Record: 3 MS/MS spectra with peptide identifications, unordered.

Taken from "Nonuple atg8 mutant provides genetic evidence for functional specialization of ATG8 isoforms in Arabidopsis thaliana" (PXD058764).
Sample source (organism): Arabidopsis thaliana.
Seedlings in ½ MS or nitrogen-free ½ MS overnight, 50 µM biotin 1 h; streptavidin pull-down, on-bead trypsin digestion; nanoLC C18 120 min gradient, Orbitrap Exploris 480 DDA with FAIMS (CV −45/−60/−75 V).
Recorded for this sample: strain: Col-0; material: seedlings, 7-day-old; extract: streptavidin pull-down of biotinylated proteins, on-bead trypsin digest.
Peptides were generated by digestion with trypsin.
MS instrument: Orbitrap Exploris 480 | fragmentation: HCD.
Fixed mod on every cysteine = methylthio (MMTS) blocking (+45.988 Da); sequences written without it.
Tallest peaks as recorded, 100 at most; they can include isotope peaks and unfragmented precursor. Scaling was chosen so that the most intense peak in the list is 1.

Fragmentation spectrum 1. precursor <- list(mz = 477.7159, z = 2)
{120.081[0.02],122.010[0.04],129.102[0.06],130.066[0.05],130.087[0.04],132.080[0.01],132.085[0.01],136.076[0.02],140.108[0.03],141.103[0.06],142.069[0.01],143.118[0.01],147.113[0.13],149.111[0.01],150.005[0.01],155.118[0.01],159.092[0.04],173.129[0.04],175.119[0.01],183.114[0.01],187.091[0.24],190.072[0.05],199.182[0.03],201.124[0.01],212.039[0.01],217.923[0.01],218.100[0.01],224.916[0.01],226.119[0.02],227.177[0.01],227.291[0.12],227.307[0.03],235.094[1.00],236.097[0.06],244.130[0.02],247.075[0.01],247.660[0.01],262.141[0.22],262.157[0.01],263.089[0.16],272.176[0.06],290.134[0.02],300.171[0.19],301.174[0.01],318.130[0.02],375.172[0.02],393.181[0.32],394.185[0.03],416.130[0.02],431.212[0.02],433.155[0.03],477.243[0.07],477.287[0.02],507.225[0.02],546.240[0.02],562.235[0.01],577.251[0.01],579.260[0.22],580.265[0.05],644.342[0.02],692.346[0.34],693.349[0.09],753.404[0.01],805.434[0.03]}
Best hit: CILWMDK
Match probability: 98%
Runners-up: nothing close
Residues whose order the peaks leave open: none
Labelled peaks: a2+ (235.094) | y5+ (692.346) | y3+ (393.181) | y2+ (262.141) | y4+ (579.260) | internal LW (300.171) | b2+ (263.089) | y1+ (147.113) | y5+ iso1 (693.349) | internal LW-CO (272.176) | y1-H2O+ (129.102) | a2+ iso1 (236.097) | y4+ iso1 (580.265) | imm(W) (159.092) | a1+ (122.010) | y1-NH3+ (130.087) | y3+ iso1 (394.185) | internal WMD (433.155) | internal IL-CO (199.182) | y6+ (805.434) | y2-H2O+ (244.130) | y4++ (290.134) | y3-H2O+ (375.172) | internal LWMD (546.240) | internal LWM (431.212) | internal WM (318.130) | internal IL (227.177) | y4-NH3+ (562.235) | internal LW iso1 (301.174) | internal MD (247.075)

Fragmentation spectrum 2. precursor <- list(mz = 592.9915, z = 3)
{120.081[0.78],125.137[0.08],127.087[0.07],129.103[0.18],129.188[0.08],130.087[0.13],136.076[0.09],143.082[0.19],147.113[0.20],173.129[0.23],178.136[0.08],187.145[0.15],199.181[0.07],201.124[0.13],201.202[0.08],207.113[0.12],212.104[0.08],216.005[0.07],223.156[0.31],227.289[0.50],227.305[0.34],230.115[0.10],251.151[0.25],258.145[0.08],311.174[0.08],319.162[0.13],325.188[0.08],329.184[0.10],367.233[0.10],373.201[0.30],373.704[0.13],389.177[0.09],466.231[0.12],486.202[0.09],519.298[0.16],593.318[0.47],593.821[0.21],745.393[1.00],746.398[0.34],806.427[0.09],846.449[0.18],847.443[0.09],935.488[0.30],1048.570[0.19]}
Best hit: AASILAGLSFTPEMQLK
Match probability: 90%
Runners-up: nothing close
Residues whose order the peaks leave open: I4-F10, P12-E13, M14-L16
Labelled peaks: y6+ (745.393) | imm(F) (120.081) | y6+ iso1 (746.398) | y6++ (373.201) | internal SI-CO (173.129) | y1+ (147.113) | b2+ (143.082) | y7+ (846.449) | y1-H2O+ (129.103) | y4+ (519.298) | y1-NH3+ (130.087) | y6++ iso1 (373.704) | internal SI (201.124) | b3+ (230.115) | internal AGLS (329.184) | internal PEMQ (486.202) | b3-H2O+ (212.104) | internal GLS (258.145) | b4-H2O+ (325.188)

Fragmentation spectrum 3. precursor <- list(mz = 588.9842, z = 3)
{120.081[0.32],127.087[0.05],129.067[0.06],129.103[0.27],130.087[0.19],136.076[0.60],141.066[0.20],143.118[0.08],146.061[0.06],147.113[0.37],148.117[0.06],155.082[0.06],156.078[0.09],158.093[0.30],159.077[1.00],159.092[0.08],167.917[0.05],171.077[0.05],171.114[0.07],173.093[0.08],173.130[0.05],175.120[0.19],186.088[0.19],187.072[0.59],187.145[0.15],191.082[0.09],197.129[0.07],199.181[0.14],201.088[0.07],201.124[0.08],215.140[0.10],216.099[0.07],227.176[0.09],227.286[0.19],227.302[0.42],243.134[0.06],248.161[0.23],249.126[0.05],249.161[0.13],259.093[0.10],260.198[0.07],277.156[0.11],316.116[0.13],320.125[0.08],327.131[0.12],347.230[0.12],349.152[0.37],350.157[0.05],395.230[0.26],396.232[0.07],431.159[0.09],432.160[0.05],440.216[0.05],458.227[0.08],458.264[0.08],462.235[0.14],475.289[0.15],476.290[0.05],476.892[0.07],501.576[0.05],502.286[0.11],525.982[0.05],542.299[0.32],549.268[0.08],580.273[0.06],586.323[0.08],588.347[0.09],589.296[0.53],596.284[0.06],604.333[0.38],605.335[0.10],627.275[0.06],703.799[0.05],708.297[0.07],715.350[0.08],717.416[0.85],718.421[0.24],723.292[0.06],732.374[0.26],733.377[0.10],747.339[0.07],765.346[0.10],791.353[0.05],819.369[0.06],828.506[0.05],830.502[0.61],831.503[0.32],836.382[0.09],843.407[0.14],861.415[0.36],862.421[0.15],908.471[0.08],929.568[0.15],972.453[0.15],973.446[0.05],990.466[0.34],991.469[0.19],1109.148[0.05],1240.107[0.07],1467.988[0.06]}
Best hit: NAYISTDAVILEQSLK
Match probability: 99%
Runners-up: nothing close
Residues whose order the peaks leave open: N1-A2, T6-D7
Labelled peaks: y6+ (717.416) | y7+ (830.502) | imm(Y) (136.076) | y5+ (604.333) | y1+ (147.113) | b3+ (349.152) | y7+ iso1 (831.503) | a2+ (158.093) | y1-H2O+ (129.103) | y6+ iso1 (718.421) | y1-NH3+ (130.087) | b2+ (186.088) | y8+ (929.568) | y4+ (475.289) | b4+ (462.235) | y3+ (347.230) | b7+ (765.346) | y5+ iso1 (605.335) | b8+ (836.382) | y4-NH3+ (458.264) | y5-H2O+ (586.323) | internal LEQS (458.227) | b5+ (549.268) | b7-H2O+ (747.339) | y2+ (260.198) | y1+ iso1 (148.117) | b3+ iso1 (350.157) | y4+ iso1 (476.290)